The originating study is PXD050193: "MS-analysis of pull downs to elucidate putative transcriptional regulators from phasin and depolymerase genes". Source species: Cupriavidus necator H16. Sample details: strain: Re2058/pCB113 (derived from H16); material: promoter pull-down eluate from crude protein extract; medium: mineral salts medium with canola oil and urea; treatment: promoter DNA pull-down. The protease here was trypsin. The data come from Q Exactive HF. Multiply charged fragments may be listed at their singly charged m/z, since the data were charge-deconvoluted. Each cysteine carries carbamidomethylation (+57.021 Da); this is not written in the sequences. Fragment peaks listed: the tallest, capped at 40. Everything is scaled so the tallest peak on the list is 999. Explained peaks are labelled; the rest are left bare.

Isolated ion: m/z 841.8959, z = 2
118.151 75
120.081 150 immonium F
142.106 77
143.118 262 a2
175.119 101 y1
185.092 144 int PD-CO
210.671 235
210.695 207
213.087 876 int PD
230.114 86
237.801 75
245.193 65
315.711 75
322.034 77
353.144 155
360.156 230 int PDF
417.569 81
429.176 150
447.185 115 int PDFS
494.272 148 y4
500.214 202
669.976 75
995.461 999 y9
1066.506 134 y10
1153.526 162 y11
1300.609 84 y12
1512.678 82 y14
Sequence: AVPDFSAPMTGDATFR, very likely
Modifications: none; Elemental formula: C74H111N19O24S; Calculated mass: 1681.7770 Da; Precursor mass error: +0.1 ppm; Bond coverage: 7 of 15; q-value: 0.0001; Measured neutral mass: 1681.777 Da; Stretches of unproven order: A1-V2, P3-D4, P8-D12, A13-F15